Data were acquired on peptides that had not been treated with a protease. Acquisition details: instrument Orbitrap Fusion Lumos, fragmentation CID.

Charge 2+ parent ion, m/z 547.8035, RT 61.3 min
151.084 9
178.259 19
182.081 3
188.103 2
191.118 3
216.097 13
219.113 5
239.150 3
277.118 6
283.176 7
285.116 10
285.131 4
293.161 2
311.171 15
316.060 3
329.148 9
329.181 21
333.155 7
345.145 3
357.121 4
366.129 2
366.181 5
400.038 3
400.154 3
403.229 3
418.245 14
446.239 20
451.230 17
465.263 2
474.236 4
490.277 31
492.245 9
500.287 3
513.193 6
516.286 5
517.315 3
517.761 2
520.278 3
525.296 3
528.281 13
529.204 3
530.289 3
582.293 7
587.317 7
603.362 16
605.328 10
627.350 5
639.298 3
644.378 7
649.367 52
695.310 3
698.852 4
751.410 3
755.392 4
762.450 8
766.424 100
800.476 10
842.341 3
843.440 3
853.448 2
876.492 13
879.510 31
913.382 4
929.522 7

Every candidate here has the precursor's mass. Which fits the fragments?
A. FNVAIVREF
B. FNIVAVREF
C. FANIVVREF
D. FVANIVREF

Choice C (FANIVVREF).

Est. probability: 99%
Annotated peaks:
m/z 191.118: a2
m/z 219.113: b2
m/z 277.118: y2-H2O
m/z 333.155: b3
m/z 418.245: a4
m/z 446.239: b4
m/z 451.230: y3
m/z 465.263: b8^2
m/z 528.281: b5-NH3
m/z 627.350: b6-NH3
m/z 644.378: b6
m/z 649.367: y5
m/z 762.450: y6
m/z 800.476: b7
m/z 876.492: y7
m/z 929.522: b8